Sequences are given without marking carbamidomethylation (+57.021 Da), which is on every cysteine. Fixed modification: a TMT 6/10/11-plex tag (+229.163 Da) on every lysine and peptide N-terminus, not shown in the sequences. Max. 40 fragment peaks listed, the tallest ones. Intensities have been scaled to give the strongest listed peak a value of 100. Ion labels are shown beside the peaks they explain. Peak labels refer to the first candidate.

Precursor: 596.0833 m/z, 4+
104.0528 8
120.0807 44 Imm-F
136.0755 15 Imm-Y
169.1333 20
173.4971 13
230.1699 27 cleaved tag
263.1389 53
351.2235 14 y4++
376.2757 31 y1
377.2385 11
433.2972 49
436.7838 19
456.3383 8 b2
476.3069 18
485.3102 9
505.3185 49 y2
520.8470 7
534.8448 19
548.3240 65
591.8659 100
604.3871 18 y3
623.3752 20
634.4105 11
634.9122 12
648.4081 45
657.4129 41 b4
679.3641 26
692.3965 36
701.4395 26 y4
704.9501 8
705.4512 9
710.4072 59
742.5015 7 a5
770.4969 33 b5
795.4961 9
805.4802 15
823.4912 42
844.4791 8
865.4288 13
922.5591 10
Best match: LLSNLFANYAGADTPVEK (0.90)
Mass error: -0.1 ppm; Explained intensity: 30%; Bond coverage: 7 of 17; Order taken from the database: L1-L2, S3-N4, F6-T14

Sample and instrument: Sample organism: Sus scrofa domesticus. Sample conditions: strain: Large White; material: myocardial tissue. For digestion, trypsin was used. The fragmentation method was HCD, and the measurements were made on Orbitrap Fusion.